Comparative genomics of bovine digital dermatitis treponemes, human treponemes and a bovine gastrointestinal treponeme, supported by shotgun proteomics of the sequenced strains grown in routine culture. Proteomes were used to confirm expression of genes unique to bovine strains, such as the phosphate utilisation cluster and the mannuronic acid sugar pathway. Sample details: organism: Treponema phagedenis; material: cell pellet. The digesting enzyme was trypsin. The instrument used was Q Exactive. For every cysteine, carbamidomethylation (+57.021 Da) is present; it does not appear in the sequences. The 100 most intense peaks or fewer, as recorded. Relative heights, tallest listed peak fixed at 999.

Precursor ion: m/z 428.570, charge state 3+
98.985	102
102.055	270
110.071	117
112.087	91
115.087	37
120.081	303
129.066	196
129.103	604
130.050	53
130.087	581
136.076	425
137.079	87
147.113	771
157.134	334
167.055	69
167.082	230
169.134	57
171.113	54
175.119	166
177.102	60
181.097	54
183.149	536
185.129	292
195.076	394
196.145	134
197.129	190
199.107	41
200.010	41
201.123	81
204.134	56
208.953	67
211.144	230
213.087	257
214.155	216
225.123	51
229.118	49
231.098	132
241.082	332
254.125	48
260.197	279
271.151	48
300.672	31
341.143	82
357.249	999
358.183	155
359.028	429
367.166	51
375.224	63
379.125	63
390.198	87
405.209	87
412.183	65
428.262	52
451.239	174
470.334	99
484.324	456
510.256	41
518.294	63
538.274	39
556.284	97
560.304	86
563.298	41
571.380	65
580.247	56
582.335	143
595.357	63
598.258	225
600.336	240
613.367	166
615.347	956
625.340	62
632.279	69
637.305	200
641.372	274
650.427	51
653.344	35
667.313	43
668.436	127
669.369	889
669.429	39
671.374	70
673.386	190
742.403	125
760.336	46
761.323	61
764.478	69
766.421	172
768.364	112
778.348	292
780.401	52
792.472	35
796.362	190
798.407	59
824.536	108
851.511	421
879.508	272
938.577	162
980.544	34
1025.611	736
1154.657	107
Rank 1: EESNRPTLPIK
P(correct): 99%
Mods: none; Chemical formula: C55H94N16O19; Stretches of unproven order: none
Peak labels:
a1 102.055
immonium R-NH3 112.087
y1-H2O 129.103
y1-NH3 130.087
y1 147.113
a2 231.098
b2-H2O 241.082
y2 260.197
y3 357.249
internal SNR 358.183
y4 470.334
y5 571.380
b5-H2O 598.258
y6-H2O 650.427
y6 668.436
b7-H2O 796.362
y7 824.536
y8 938.577
y9 1025.611
y10 1154.657